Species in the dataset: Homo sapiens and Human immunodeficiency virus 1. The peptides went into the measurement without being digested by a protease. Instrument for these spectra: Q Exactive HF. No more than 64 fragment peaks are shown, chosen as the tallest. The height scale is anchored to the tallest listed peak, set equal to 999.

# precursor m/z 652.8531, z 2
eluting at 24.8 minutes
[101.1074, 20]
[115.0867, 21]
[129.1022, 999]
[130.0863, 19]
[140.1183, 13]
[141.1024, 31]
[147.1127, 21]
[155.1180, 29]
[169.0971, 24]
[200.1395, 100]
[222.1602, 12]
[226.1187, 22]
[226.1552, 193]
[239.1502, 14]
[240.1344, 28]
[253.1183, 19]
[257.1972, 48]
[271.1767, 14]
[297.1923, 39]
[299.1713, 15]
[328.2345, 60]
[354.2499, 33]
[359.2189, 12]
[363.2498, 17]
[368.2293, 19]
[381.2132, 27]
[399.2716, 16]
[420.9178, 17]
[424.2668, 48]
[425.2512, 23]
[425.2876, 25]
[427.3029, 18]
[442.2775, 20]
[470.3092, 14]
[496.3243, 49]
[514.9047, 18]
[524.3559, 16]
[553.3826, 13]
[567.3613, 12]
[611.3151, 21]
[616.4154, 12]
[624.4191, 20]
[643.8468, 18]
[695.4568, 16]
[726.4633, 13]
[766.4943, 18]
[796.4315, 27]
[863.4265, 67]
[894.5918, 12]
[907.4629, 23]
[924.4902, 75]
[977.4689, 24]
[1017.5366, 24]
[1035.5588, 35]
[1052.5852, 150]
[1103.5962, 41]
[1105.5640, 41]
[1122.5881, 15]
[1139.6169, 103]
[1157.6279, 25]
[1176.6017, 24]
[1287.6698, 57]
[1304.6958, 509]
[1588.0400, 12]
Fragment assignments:
101.11	a1+
200.14	b2+
253.12	y2+
328.23	b3+
381.21	y3+
424.27	b4-H2O+
425.25	b4-NH3+
442.28	b4+
611.32	int(PQEQK)
643.85	precursor-H2O++
796.43	b7+
863.43	y7+
907.46	b8-NH3+
924.49	b8+
977.47	y8+
1035.56	b9-NH3+
1052.59	b9+
1105.56	y9+
1122.59	b10-NH3+
1139.62	b10+
1176.60	y10+
1304.70	precursor+
Candidates:
1) KAKNPQEQKSF | confident, 99%
Precursor error: +2.4 ppm | Bond coverage: 8 of 10 | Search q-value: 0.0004 | Protein: ER membrane protein complex subunit 10 (EMC10, Q5UCC4) | Protein positions: 212-222 | Species: Homo sapiens | Residues whose order the peaks leave open: P5-E7